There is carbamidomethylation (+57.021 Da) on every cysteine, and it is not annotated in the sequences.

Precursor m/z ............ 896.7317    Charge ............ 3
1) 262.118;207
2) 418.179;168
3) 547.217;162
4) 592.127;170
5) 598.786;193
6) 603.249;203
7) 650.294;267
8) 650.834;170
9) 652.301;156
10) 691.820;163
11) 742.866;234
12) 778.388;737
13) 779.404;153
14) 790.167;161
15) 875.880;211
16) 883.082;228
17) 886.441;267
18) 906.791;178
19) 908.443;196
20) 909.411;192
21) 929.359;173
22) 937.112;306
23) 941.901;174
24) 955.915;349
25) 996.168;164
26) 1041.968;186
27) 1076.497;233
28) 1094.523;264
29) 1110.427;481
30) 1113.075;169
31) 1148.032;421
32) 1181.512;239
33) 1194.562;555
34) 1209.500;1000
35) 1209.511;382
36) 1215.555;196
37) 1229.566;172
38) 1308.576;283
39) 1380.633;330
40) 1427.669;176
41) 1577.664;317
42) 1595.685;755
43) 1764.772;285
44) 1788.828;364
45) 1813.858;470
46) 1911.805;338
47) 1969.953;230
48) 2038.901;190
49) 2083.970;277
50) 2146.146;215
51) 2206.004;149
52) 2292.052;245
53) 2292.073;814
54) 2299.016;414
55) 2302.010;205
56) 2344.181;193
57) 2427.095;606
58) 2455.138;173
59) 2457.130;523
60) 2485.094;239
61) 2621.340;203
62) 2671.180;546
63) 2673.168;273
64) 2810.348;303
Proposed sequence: CFDHAAGTSYVVGETWEKPYQGW
How sure: 90%
Mods: only the fixed ones
Theoretical neutral mass: 2687.1751 Da
Backbone bonds with an ion: 9 of 22
Protein: Fibronectin (FN1, P02751)
Protein positions: 186-208
Organism: Homo sapiens
Precursor neutral mass: 2687.173 Da
Labelled peaks: b11 at 1209.50, b15 at 1595.69, y6 at 778.39, b21 at 2427.10, y9 at 1194.56, b10 at 1110.43, b20 at 2299.02, b17^2+ at 955.92, y11 at 1380.63, b15-18 at 1577.66, b12 at 1308.58, y5 at 650.29, a11 at 1181.51, y8-17 at 1076.50, y2 at 262.12, b18 at 2038.90, b9-18 at 929.36

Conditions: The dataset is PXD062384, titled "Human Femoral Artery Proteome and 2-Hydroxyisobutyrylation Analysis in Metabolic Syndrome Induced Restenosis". Organism: Homo sapiens. Digestion of the proteins employed trypsin. The instrument used was timsTOF Pro. Fragments with a clear isotope pattern were recalculated as singly charged ions.